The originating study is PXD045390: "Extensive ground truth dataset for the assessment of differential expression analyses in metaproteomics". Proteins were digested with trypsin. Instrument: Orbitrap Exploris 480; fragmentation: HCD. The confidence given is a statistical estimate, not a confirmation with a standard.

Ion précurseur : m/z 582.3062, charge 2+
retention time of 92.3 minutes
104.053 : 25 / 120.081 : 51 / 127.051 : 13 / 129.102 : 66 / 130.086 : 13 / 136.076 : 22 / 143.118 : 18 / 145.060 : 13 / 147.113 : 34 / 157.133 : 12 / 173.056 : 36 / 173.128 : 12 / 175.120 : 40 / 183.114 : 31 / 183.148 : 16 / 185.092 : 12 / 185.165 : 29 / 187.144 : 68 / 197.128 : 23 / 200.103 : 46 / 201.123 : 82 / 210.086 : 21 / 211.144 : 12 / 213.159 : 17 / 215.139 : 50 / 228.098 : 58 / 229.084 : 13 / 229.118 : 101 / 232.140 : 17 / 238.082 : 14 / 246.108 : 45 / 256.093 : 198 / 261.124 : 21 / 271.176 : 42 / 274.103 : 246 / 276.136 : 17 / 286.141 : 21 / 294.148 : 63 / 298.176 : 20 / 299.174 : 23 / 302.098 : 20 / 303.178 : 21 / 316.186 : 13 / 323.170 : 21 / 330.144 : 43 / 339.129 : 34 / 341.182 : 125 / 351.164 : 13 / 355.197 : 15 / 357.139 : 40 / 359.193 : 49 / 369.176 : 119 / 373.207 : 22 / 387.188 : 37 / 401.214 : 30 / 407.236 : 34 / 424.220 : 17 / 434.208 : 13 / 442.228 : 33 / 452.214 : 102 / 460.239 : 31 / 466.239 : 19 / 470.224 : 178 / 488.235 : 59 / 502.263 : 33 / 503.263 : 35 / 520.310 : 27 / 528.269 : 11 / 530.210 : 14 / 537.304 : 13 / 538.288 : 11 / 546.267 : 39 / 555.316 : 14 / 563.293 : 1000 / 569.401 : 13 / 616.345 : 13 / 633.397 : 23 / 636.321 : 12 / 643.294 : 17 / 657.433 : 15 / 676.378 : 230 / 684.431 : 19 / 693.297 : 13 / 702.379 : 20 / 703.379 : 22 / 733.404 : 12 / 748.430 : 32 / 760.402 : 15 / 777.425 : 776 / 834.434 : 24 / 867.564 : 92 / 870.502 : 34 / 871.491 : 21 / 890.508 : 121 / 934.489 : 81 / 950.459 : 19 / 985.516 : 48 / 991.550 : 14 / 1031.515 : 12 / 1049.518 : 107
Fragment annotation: 563.29: y5 | 777.43: y7 | 274.10: b3 | 676.38: y6 | 256.09: b3-H2O | 470.22: b5-H2O | 890.51: y8 | 369.18: b4-H2O | 187.14: int TI-CO | 488.24: b5 | 215.14: int TI | 359.19: a4 | 246.11: a3 | 175.12: y1 | 546.27: y5-NH3 | 387.19: b4 | 173.06: b2 | 460.24: a5 | 197.13: int TI-H2O | 373.21: int GTIT | 136.08: Imm-Y | 303.18: y3 | 261.12: int PY | 298.18: int TIT-H2O | 466.24: y4 | 232.14: y2 | 183.15: int IP-CO | 760.40: y7-NH3 | 991.55: y9 | 316.19: int TIT | 145.06: a2 | 211.14: int IP
Likeliest peptide: N[+0.9840]GTITIPYAGR (confidence 0.99)
Mods: deamidation on N1
Formula: C51H82N14O17
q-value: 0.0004
Precursor neutral mass: 1162.598 Da
Order not fixed by the main ion series: N1-G2